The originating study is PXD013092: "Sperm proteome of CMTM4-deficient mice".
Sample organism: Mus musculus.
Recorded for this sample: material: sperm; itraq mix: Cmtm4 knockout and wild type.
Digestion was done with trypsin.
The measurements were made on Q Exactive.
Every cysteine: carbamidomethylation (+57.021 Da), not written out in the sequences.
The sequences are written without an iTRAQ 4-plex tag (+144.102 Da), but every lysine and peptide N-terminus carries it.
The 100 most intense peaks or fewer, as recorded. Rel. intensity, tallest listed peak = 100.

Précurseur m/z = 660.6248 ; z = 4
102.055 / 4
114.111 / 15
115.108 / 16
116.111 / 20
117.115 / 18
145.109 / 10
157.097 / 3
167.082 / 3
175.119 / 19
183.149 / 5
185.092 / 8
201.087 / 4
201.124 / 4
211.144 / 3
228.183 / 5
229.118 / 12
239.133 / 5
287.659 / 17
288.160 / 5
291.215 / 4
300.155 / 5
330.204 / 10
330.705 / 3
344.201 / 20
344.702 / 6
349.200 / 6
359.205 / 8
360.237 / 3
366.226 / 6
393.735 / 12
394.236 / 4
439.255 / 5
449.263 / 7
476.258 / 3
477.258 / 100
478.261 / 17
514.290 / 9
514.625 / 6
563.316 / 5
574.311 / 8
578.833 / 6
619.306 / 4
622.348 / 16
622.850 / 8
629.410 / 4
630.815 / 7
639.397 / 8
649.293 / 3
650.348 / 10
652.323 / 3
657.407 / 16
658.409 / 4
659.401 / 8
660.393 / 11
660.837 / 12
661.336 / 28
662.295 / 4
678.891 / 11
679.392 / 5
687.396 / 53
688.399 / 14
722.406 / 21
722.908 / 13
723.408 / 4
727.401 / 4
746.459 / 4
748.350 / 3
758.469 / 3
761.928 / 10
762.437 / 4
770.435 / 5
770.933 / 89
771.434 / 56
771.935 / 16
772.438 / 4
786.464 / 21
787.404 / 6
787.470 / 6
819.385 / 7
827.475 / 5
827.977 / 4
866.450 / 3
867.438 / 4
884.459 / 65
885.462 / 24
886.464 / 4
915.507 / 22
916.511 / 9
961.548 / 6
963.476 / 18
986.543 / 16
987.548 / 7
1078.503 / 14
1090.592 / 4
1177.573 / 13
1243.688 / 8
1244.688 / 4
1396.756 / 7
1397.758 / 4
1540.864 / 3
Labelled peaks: [(477.258, "b3"), (770.933, "y13^2"), (884.459, "y8"), (771.434, "y13^2 isotope"), (687.396, "b5"), (885.462, "y8 isotope"), (915.507, "b7"), (786.464, "b6"), (722.406, "y12^2"), (116.111, "tag reporter"), (175.119, "y1"), (117.115, "tag reporter"), (478.261, "b3 isotope"), (986.543, "b8"), (115.108, "tag reporter"), (657.407, "internal-PSISK"), (771.935, "y13^2 2nd isotope"), (622.348, "y10^2"), (114.111, "tag reporter"), (688.399, "b5 isotope"), (722.908, "y12^2 isotope"), (229.118, "internal-VE"), (678.891, "y11^2"), (650.348, "y6"), (761.928, "y13-H2O^2"), (145.109, "tag ion"), (514.290, "y13^3"), (916.511, "b7 isotope"), (1243.688, "y10"), (574.311, "b4"), (622.850, "y10^2 isotope"), (659.401, "a5"), (185.092, "internal-PS"), (449.263, "a3"), (987.548, "b8 isotope"), (787.470, "b6 isotope"), (578.833, "y9^2"), (514.625, "y13^3 isotope"), (349.200, "b2"), (787.404, "y7"), (439.255, "internal-PLVE"), (300.155, "internal-VEA"), (827.475, "y14^2"), (563.316, "y5"), (183.149, "internal-PL-CO"), (679.392, "y11^2 isotope"), (886.464, "y8 2nd isotope"), (772.438, "y13^2 3rd isotope"), (658.409, "internal-PSISK isotope"), (867.438, "y8-NH3"), (201.124, "internal-SI"), (102.055, "imm. E"), (827.977, "y14^2 isotope"), (1244.688, "y10 isotope"), (723.408, "y12^2 2nd isotope"), (201.087, "internal-EA"), (211.144, "internal-PL"), (167.082, "internal-PS-H2O"), (1540.864, "y13"), (157.097, "internal-PS-CO"), (758.469, "a6"), (866.450, "y8-H2O"), (360.237, "internal-SK")]
Peptide: GFQPLVEALPSISKPHSTSTVR, 0.99
Formula: C113[13C]6H195N31[15N]2O34
Calculated monoisotopic mass: 2638.4686 Da
Mass error: +0.6 ppm
Intensity explained: 76%
Cleavages seen: 17 of 21
Observed mass: 2638.470 Da